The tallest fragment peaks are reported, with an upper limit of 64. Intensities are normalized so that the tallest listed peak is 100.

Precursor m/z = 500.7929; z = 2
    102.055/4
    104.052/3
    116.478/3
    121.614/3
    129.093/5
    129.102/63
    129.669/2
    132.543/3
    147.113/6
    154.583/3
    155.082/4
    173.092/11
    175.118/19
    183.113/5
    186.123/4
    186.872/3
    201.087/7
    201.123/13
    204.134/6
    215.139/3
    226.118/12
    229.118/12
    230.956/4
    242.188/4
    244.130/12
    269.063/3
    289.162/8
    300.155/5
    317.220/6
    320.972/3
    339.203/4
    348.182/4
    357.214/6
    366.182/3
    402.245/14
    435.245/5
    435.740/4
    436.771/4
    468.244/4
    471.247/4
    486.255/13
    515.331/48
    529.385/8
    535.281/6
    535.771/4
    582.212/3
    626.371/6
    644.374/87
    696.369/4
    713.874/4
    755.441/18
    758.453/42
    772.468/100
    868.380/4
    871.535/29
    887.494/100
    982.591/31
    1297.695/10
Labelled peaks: y1 (175.118); y2 (289.162); y3 (402.245); y4 (515.331); y5 (644.374); y6 (772.468); y7 (887.494); b2 (229.118); b3 (357.214); b4 (486.255); y6-NH3 (755.441); y7-H2O++ (435.245); y7-NH3++ (435.740); b3-H2O (339.203); b4-H2O (468.244); a2 (201.123); DK internal (244.130); E immonium (102.055)
Candidate: IDKELINR [0.99]
Modified residues: none | Theoretical neutral mass: 999.5713 Da | Share of listed intensity explained: 58% | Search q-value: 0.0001 | Source protein: Tryptophan--tRNA ligase, cytoplasmic (Wars1, P32921) | Protein's organism: Mus musculus | Order not fixed by the main ion series: none

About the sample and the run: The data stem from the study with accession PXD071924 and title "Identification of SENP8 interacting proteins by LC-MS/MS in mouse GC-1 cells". Organism: Mus musculus. Proteolytic enzyme: trypsin. Acquisition instrument: Orbitrap Fusion Lumos. Fragments with a clear isotope pattern were recalculated as singly charged ions.